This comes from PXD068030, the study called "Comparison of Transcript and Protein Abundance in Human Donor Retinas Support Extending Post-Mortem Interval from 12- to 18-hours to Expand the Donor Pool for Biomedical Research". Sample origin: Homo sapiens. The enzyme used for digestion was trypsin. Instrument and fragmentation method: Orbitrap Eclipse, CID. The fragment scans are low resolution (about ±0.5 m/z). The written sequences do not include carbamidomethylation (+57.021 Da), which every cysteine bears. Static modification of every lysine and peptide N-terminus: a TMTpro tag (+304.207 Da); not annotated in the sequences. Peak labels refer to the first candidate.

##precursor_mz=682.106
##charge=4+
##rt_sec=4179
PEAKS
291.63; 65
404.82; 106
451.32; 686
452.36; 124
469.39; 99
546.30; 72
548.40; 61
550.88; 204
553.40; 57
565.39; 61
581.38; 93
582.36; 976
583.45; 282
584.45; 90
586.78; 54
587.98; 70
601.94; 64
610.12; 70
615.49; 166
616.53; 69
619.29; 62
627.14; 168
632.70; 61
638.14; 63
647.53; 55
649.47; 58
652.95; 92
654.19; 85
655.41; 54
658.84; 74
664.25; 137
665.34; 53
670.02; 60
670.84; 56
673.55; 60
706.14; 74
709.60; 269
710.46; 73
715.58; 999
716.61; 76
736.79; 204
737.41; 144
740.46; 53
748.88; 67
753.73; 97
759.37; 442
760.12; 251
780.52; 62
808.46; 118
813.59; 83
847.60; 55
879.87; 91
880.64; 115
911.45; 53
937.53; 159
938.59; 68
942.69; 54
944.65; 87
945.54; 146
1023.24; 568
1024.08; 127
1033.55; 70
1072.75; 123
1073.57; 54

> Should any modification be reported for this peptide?
No, nothing to report.

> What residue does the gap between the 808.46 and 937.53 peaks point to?
A gap of 129.07 fits glutamate (E), residue mass 129.04.

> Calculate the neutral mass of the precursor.
2724.395 Da; that is (m/z − 1.00728) times 4.

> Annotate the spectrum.
m/z 451.32: y1
m/z 452.36: y1 iso1
m/z 469.39: b6++
m/z 546.30: b3
m/z 550.88: b7++
m/z 565.39: y2-NH3
m/z 582.36: y2
m/z 583.45: y2 iso1
m/z 615.49: b8++
m/z 736.79: b10++
m/z 748.88: y11++
m/z 808.46: b5
m/z 813.59: y12++
m/z 879.87: b13++
m/z 880.64: y5
m/z 937.53: b6
m/z 938.59: b6 iso1
m/z 1023.24: b16++
m/z 1072.75: b17++

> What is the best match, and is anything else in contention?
{"GLAYVEYENESQASQAVMK": "99%"}

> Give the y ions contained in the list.
y1, y2, y5, y11 and y12.